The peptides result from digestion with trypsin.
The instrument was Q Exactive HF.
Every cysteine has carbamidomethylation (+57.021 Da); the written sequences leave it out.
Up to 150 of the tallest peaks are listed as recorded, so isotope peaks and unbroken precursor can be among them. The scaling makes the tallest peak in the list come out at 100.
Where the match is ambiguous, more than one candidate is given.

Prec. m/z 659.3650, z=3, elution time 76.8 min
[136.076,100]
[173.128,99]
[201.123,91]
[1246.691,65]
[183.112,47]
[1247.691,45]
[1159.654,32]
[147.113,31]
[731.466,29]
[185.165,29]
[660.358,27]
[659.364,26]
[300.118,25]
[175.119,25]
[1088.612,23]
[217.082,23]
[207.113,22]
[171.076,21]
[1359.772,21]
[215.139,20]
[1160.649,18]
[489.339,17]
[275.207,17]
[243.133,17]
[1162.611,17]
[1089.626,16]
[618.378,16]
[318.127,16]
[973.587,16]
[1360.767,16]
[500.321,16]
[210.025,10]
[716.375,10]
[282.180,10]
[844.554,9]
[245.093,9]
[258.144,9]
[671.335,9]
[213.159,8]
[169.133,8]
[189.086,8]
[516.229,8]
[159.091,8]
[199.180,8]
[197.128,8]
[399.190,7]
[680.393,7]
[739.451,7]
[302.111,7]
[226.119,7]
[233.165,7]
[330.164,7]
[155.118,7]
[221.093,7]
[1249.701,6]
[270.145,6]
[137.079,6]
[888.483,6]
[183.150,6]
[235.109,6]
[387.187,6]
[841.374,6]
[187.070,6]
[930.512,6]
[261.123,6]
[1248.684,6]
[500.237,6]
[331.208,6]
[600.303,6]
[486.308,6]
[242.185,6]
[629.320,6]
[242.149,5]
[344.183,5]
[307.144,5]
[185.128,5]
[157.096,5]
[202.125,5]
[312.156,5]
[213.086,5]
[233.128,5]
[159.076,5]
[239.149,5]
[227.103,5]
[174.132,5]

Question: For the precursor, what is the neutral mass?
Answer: 1975.073 Da. Working: subtract the proton mass 1.00728 from the m/z, then multiply by 3.

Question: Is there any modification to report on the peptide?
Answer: No, none to report.

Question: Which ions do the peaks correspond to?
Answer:
173.128,a2
201.123,b2
1246.691,y11
183.112,b2-H2O
1247.691,y11 isotope
1159.654,y10
147.113,y1
731.466,y6
659.364,prec^3+
300.118,internal TSE-H2O
1088.612,y9
217.082,internal SE
171.076,internal TS-H2O
1359.772,y12
215.139,internal TL
1160.649,y10 isotope
489.339,y4
275.207,y2
243.133,internal EL
618.378,y5
318.127,internal TSE
973.587,y8
1360.767,y12 isotope
282.180,b3-H2O
844.554,y7
189.086,internal TS
197.128,internal TL-H2O
680.393,y12^2+
330.164,internal SEL
387.187,internal LSAD
187.070,internal AD
1248.684,y11 2nd isotope
242.185,internal LK
344.183,internal LET
202.125,b2 isotope
312.156,internal SEL-H2O
159.076,internal SA
174.132,a2 isotope

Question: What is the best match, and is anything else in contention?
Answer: VTVTSELSADELLETLKK
Probability correct: 0.99
Lower-ranked matches: none in contention